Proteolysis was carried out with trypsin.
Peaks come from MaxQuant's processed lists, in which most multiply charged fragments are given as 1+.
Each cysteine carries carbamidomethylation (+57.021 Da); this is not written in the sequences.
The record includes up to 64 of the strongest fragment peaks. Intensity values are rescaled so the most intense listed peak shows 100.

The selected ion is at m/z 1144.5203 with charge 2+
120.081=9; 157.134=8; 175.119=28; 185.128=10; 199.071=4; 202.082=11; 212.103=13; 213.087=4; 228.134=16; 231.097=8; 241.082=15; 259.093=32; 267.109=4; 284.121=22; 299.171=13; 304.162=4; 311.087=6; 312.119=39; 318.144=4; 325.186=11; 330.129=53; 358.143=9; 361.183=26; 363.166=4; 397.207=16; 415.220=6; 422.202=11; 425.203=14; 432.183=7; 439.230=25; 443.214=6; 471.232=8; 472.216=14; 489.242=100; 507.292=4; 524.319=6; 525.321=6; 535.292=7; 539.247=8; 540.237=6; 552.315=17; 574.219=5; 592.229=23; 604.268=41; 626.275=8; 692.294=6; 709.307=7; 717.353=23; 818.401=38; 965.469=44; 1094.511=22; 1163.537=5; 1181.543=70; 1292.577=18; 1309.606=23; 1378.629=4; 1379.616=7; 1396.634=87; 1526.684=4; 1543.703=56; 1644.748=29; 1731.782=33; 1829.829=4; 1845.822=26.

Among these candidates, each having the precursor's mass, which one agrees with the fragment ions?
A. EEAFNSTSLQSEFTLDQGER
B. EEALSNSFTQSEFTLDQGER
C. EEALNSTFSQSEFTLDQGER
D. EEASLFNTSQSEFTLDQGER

Answer: C, EEALNSTFSQSEFTLDQGER.

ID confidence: 99%
Peak annotations:
- y4, 489.242
- y12, 1396.634
- y10, 1181.543
- y13, 1543.703
- b3, 330.129
- y8, 965.469
- y5, 604.268
- b3-18, 312.119
- y7, 818.401
- y15, 1731.782
- b2, 259.093
- y14, 1644.748
- y1, 175.119
- y16, 1845.822
- y3, 361.183
- y6, 717.353
- y11, 1309.606
- y9, 1094.511
- y11-17, 1292.577
- int LN, 228.134
- b2-18, 241.082
- y4-17, 472.216
- b4-18, 425.203
- int ALN, 299.171
- int NS, 202.082
- int AL, 185.128
- immonium F, 120.081
- b6-18, 626.275
- b5-18, 539.247
- y4-18, 471.232
- a2, 231.097
- int AL-28, 157.134
- y12-17, 1379.616
- b4, 443.214
- a4, 415.220
- y10-18, 1163.537
- y2, 304.162
- y13-17, 1526.684
- y12-18, 1378.629
- int FSQ, 363.166